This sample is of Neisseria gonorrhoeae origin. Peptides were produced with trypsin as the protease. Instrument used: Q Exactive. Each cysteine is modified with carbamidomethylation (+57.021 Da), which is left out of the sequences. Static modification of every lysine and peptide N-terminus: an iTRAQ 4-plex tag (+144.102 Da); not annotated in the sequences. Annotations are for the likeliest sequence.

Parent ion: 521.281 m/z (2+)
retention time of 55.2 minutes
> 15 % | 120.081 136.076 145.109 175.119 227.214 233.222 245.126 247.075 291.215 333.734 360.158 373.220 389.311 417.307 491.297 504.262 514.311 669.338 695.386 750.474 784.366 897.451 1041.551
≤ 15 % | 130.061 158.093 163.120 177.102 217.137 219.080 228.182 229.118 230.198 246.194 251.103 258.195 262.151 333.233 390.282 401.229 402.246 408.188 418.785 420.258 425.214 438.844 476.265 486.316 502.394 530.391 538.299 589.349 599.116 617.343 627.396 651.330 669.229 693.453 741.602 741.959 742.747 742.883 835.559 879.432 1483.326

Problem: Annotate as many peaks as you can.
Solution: 175.119 is y1 +R, 262.151 is y2 +S, 425.214 is y3 +Y, 538.299 is y4 +L, 669.338 is y5 +M, 784.366 is y6 +D, 258.195 is b1 +I, 373.220 is b2 +D, 504.262 is b3 +M, 617.343 is b4 +L, 158.093 is y1-NH3, 245.126 is y2-NH3, 408.188 is y3-NH3, 651.330 is y5-H2O, 230.198 is a1, 476.265 is a3, 589.349 is a4, 1041.551 is precursor, 360.158 is internal-DML, 136.076 is imm. Y, 145.109 is whole tag

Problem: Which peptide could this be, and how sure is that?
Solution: IDMLYSR - very strong, 99%
Further peaks fit a co-eluting peptide: KLYGIGFAEK/3 at m/z 519.98, with 291.215 is y1, 420.258 is y2, 491.297 is y3, 530.391 is b2, 693.453 is b3, 695.386 is y5, 750.474 is b4